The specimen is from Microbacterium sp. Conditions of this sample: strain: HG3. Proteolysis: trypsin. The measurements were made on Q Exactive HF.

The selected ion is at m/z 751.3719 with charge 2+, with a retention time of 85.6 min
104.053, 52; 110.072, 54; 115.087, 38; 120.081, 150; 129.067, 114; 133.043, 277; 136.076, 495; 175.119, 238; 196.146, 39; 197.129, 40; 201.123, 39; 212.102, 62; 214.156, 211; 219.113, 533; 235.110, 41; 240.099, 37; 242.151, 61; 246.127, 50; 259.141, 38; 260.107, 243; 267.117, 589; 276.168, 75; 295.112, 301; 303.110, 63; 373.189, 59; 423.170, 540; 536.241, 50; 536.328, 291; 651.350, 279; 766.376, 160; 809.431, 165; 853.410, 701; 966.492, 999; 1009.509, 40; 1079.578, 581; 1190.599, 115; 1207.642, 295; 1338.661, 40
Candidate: YMQILSDDFITR, probability 0.99
Mods: none | Chemical formula: C67H104N16O21S | Calculated mass: 1500.7283 Da | Bonds covered: 8 of 11 | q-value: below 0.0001 | Observed mass: 1500.729 Da
Explained peaks:
175.119 → y_1
276.168 → y_2
651.350 → y_5
766.376 → y_6
853.410 → y_7
966.492 → y_8
1079.578 → y_9
1207.642 → y_10
295.112 → b_2
423.170 → b_3
259.141 → y_2-NH3
1190.599 → y_10-NH3
267.117 → a_2
201.123 → int. LS
214.156 → int. QI-CO
242.151 → int. QI
260.107 → int. MQ
373.189 → int. MQI
104.053 → immonium M
120.081 → immonium F
136.076 → immonium Y